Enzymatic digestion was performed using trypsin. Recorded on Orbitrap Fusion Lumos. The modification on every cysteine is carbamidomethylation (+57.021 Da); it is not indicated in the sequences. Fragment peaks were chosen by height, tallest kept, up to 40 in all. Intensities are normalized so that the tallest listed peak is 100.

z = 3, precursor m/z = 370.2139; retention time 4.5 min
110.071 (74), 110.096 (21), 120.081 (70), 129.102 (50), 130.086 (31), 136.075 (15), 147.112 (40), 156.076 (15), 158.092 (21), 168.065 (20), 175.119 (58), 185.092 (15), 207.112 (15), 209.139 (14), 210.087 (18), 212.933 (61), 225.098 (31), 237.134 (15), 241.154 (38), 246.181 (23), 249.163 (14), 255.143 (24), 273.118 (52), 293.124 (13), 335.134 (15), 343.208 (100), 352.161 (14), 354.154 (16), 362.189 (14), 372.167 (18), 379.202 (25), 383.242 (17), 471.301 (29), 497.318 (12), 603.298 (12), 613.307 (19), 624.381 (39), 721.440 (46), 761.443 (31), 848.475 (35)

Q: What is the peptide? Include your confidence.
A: IFSHLQHVK
Probability: 99%
Could also be: none

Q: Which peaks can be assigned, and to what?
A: immonium H = 110.071, immonium F = 120.081, y1-18 = 129.102, y1-17 = 130.086, y1 = 147.112, y2 = 246.181, int(FSH-18) = 354.154, int(FSH) = 372.167, y3 = 383.242, y5 = 624.381, y6 = 761.443, y7 = 848.475

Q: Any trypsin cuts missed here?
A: No.

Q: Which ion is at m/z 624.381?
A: The peak at m/z 624.381 belongs to y5, i.e. the last 5 residues (LQHVK), charge 1+.